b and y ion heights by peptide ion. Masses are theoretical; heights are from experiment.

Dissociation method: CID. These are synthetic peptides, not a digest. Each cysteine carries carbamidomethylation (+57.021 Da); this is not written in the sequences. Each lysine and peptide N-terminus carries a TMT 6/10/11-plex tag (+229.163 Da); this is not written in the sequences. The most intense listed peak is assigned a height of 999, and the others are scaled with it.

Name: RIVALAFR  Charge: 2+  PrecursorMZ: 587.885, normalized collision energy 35
175.119 136 y1
322.187 91 y2
386.271 545 b1
391.776 91 b5++
393.224 91 y3
427.295 227 b6++
499.355 91 b2
500.829 590 b7++
506.309 409 y4
577.346 272 y5
669.461 136 b4
676.414 227 y6
782.545 182 b5
789.498 954 y7
853.582 409 b6
1000.651 999 b7

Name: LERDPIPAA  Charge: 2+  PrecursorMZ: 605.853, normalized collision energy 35
258.145 787 y3
343.254 82 b1
371.229 24 y4
372.216 740 b4++
420.742 106 b5++
468.282 188 y5
472.297 153 b2
477.285 846 b6++
525.811 576 b7++
561.329 858 b8++
583.309 71 y6
628.398 82 b3
739.410 129 y7
743.425 787 b4
840.478 35 b5
868.452 118 y8
953.562 999 b6

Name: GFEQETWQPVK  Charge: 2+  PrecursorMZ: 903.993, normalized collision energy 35
287.192 30 b1
376.276 380 y1
434.260 70 b2
475.344 50 y2
563.303 230 b3
572.397 999 y3
691.361 160 b4
700.456 100 y4
820.404 330 b5
886.535 130 y5
921.452 250 b6
987.582 220 y6
1107.531 260 b7
1116.625 90 y7
1235.589 839 b8
1244.684 110 y8
1332.642 20 b9
1373.726 40 y9
1431.711 180 b10
1520.795 20 y10

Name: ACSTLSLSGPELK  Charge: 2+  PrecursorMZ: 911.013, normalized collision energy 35
301.207 62 b1
376.276 312 y1
461.238 100 b2
489.360 337 y2
530.316 12 y8++
548.270 125 b3
618.402 25 y3
649.318 350 b4
715.455 375 y4
760.913 37 y12++
762.402 450 b5
772.477 674 y5
849.434 512 b6
859.509 999 y6
962.518 375 b7
972.593 300 y7
1049.550 512 b8
1059.625 512 y8
1106.571 175 b9
1172.709 212 y9
1203.624 25 b10
1273.756 100 y10
1332.667 262 b11
1360.788 175 y11
1445.751 275 b12
1520.819 125 y12

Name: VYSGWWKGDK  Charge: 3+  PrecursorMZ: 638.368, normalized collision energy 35
329.239 140 b1
376.276 480 y1
453.295 100 y4++
491.303 40 y2
492.302 90 b2
546.334 160 y5++
548.324 170 y3
579.334 50 b3
667.885 100 y7++
683.390 160 b7++
711.900 230 b8++
769.414 999 b9++
792.932 669 y9++
822.435 70 b5
905.582 30 y4
1008.514 50 b6
1091.661 10 y5